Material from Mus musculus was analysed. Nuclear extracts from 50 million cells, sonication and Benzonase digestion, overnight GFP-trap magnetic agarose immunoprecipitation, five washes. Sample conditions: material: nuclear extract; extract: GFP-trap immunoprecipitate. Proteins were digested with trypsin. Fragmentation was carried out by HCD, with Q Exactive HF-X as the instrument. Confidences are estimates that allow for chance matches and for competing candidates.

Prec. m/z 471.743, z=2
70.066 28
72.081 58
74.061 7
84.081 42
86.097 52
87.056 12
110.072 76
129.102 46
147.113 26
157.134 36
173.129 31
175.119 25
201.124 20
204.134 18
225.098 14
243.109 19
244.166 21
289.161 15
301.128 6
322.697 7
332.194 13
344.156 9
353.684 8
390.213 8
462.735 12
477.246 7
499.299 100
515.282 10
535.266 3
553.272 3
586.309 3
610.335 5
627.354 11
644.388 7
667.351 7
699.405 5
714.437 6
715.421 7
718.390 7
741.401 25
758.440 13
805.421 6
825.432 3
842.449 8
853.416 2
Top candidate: HSAAVSWGK
Match probability: 99%
Mods: none; Theoretical neutral mass: 941.4719 Da; Share of listed intensity explained: 39%; Source protein: Retroelement silencing factor 1 (Resf1, Q5DTW7); Organism: Mus musculus; Neutral mass: 941.471 Da
Annotation:
147.113 → y1 +K
204.134 → y2 +G
390.213 → y3 +W
477.246 → y4 +S
718.390 → y7 +AAV
805.421 → y8 +S
225.098 → b2 +HS
553.272 → b6
129.102 → y1-H2O
535.266 → b6-H2O
462.735 → prec-H2O 2+
72.081 → immonium V
84.081 → immonium K-NH3
110.072 → immonium H
Likely co-fragmented peptide: VTNQPLGGR, 2+, precursor 471.26. Ions: y1 175.119, b2 201.124, y3 289.161, y5 499.299, y6 627.354, y7 741.401, y8 842.449